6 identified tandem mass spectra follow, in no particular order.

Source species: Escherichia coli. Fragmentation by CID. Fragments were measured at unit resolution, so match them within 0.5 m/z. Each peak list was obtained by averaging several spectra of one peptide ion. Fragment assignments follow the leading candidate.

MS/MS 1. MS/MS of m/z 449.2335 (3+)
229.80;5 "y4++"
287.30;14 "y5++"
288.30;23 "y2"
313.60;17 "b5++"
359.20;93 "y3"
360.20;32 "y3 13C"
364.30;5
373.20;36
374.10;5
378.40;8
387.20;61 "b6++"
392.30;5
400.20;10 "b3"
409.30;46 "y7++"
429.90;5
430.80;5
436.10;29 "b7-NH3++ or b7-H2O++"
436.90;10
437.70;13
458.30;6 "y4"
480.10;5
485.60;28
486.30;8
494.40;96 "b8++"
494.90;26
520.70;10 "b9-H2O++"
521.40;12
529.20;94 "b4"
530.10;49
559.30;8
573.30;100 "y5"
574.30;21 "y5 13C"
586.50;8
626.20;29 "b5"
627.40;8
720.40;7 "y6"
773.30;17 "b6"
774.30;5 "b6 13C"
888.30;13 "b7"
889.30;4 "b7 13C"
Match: RENEPFDVALR 99%
Molecular formula: C58H92N18O19 | From protein: Small ribosomal subunit protein bS21 (rpsU, P68679)

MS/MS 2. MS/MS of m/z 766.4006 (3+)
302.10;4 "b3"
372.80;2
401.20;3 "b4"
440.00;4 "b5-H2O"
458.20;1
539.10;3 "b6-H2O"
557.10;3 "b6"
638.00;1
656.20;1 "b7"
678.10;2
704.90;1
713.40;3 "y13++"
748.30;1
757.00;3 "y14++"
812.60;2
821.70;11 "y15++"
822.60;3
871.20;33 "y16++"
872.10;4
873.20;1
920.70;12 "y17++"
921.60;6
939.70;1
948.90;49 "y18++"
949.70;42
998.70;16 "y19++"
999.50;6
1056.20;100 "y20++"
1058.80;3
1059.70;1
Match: SVDVGVVESATLADDLTHVEIK 90%
Molecular formula: C99H165N25O37 | From protein: Intermembrane transport protein PqiB (pqiB, P43671)

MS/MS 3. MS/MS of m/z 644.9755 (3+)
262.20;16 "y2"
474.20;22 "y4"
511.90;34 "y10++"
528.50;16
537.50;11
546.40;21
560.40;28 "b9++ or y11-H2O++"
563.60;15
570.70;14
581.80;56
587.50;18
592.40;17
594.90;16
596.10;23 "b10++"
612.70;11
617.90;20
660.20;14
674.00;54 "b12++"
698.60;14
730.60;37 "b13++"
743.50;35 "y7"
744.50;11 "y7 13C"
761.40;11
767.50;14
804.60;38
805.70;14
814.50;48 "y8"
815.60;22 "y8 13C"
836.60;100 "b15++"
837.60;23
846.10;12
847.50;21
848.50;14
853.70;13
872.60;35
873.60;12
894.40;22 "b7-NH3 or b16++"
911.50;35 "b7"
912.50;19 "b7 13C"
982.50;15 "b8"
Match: RYSEM(ox)LDAHAGVLPDDK 99%
Molecular formula: C82H129N23O29S | From protein: Sensor histidine kinase GlrK (glrK, P52101)

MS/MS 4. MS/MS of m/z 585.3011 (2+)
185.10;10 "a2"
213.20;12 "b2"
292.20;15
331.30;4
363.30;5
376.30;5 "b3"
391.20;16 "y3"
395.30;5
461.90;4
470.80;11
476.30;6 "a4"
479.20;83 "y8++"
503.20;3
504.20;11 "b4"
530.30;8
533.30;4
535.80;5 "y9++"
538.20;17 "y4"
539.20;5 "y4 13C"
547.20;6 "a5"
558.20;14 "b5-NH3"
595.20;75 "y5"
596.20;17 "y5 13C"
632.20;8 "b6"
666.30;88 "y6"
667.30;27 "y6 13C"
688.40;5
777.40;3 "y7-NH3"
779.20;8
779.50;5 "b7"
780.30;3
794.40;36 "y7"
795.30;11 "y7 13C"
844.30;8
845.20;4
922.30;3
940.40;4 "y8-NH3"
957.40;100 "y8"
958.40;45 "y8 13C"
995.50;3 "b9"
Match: VIYQAGFTDR 99%
Molecular formula: C53H80N14O16 | From protein: G/U mismatch-specific DNA glycosylase (mug, P0A9H1)

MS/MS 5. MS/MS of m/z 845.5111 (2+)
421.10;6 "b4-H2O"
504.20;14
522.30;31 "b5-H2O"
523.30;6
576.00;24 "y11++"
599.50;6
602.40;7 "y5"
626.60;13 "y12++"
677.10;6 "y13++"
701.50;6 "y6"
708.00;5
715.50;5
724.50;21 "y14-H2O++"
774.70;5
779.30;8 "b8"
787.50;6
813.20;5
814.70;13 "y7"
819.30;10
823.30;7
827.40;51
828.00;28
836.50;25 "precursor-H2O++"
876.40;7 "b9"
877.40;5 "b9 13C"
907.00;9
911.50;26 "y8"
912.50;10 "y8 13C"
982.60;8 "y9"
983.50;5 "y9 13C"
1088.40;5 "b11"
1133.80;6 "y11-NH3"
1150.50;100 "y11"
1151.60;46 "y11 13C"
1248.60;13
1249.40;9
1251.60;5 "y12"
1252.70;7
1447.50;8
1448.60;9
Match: Q(pyro)LLTTPAAPIVLVDKK 99%
Molecular formula: C79H136N18O22 | From protein: Carbamoyltransferase HypF (hypF, P30131)

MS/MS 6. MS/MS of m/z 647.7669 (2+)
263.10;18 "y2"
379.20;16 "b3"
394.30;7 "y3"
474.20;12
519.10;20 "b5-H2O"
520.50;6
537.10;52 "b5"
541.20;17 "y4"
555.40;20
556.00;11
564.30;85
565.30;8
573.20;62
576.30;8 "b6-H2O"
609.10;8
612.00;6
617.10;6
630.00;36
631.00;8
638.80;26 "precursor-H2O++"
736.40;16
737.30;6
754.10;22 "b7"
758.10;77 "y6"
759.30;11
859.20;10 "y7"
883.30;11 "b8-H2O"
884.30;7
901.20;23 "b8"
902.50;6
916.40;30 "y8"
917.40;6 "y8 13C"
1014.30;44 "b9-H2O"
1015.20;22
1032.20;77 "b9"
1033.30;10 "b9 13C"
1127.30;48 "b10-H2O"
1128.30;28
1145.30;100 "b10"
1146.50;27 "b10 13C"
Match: NTYGTGC(cam)FMLM 99%
Molecular formula: C55H83N13O17S3 | From protein: Glycerol kinase (glpK, P0A6F3)